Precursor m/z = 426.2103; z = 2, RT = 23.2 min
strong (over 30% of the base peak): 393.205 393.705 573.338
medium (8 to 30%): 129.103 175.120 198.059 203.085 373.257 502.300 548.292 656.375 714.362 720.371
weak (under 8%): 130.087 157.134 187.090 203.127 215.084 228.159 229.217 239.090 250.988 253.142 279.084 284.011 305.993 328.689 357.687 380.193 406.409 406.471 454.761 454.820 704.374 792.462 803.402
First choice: MM(+15.99)AEVVR
Conf.: 0.60
Lower-ranked matches: M(+15.99)MAEVVR (prob. 0.40)
The site of the modification is ambiguous.
Taxon: Homo sapiens; Neutral mass: 850.406 Da
Peak assignments (top candidate):
y1	175.120
y3	373.257
y4	502.300
y5	573.338
y6	720.371
b2	279.084
y6-CH4SO	656.375
b2-CH4SO	215.084

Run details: Taxonomy: Homo sapiens. The proteins were cleaved with trypsin. Peptides were fragmented with HCD.